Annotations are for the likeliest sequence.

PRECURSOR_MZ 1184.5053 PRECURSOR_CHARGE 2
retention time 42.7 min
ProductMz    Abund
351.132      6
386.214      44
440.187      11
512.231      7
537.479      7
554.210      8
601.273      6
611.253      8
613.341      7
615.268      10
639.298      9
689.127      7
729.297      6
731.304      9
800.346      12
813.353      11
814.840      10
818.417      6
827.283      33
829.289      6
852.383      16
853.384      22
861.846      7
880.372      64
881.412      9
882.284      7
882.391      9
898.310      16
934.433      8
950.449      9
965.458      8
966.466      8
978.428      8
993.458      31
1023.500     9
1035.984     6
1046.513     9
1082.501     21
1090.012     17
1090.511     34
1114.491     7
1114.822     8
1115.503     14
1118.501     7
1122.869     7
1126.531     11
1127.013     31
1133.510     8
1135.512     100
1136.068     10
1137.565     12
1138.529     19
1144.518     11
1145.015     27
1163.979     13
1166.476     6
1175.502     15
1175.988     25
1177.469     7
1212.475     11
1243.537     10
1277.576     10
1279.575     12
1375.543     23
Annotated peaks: 1135.51 (precursor-H3PO4^2); 880.37 (b8); 386.21 (y3); 827.28 (y6); 993.46 (b9); 1175.99 (precursor-NH3^2); 1375.54 (y11); 1138.53 (b10-H2O); 898.31 (y7); 852.38 (a8); 1175.50 (precursor-H2O^2); 800.35 (y7-H3PO4); 1212.48 (y10); 440.19 (int. STNH); 813.35 (y13^2); 1277.58 (y11-H3PO4); 1243.54 (b11); 615.27 (y5-H3PO4); 639.30 (y11-H3PO4^2); 611.25 (b6-H2O); 965.46 (a9); 966.47 (a9 M+1); 1114.49 (y10-H3PO4); 861.85 (y14-NH3^2); 729.30 (y6-H3PO4)
Interpretation: (pyro)-QISESTNHIYSNLANC(cam)S(ph)PNR (probable, 90%)
Modifications: cyclisation to pyroglutamate on the N-terminus, carbamidomethylation on C16 and phosphorylation on S17 | Chemical formula: C94H147N30O38PS | Calculated monoisotopic mass: 2366.9951 Da | Explained intensity: 54% | Backbone bonds with an ion: 8 of 19 | Protein match: Mast/stem cell growth factor receptor Kit (KIT, P10721) | Position in protein: 927-946 | Precursor neutral mass: 2366.996 Da | Order not shown by the fragments: Q1-N7, N12-L13, N15-S17, P18-R20

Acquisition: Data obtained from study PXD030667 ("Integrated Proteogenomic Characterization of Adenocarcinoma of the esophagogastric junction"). Species of origin: Homo sapiens. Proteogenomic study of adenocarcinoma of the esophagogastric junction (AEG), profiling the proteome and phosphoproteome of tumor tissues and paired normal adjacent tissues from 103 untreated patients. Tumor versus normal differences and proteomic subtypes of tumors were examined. The digesting enzyme was trypsin. MS/MS acquired on autoflex.